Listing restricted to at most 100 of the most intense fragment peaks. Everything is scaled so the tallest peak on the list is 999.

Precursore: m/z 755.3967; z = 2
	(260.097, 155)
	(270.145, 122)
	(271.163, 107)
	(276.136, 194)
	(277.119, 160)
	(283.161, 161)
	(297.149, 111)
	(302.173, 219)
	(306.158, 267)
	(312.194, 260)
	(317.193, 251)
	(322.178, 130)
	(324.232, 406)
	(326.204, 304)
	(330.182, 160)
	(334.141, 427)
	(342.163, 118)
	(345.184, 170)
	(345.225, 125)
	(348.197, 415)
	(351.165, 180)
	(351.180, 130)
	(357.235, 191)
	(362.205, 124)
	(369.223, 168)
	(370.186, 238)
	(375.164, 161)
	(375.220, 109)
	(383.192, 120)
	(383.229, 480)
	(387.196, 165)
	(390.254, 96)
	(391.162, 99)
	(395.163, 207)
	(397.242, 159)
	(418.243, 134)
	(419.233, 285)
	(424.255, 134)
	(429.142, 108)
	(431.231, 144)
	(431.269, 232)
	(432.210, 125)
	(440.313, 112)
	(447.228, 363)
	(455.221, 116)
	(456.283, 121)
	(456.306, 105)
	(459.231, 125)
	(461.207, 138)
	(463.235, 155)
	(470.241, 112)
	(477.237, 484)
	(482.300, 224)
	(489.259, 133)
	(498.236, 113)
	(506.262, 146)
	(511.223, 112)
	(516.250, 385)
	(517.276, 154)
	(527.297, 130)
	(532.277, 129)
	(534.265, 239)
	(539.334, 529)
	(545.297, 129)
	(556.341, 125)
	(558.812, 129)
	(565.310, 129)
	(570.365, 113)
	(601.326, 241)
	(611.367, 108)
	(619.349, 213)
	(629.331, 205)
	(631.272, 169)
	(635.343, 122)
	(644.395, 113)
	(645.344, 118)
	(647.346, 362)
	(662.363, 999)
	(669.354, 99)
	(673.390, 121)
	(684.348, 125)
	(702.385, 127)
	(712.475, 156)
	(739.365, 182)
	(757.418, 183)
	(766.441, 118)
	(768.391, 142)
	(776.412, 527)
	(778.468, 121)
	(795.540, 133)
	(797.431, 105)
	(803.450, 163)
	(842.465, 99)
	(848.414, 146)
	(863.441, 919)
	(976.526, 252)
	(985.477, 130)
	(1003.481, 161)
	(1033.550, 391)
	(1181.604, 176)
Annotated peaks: y3 at 317.193, y4 at 418.243, y5 at 565.310, y6 at 662.363, y7 at 776.412, y8 at 863.441, y9 at 976.526, y10 at 1033.550, y10 2+ at 517.276, b3 at 348.197, b4 at 477.237, b5 at 534.265, b6 at 647.346, b8 at 848.414, y6-NH3 at 645.344, b3-H2O at 330.182, b4-H2O at 459.231, b5-H2O at 516.250, b6-H2O at 629.331, a5 at 506.262, a6 at 619.349, int. FEG at 334.141, int. IFEG at 447.228
Candidate peptides: {"SIFEGLSNPFTAAR": "firm"}
Theoretical neutral mass: 1508.7623 Da | Intensity explained: 38% | Backbone bonds with an ion: 9 of 13 | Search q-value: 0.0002 | Precursor neutral mass: 1508.779 Da | Residues the ladder does not order: S1-F3, A12-R14

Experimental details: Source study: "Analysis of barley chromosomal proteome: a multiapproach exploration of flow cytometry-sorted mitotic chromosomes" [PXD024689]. Origin (species): Hordeum vulgare. Formaldehyde-fixed flow-sorted chromosomes were decrosslinked by heat, DNA digested by nuclease, proteins digested with trypsin in-gel or in-solution, peptides fractionated by SCX or reversed-phase microgradient, then nanoLC-MS/MS on a maXis UHR-Q-TOF, top-5 data-dependent CID. Experimental condition: strain: Morex. Proteins were cut into peptides with trypsin. Note that the instrument was maXis.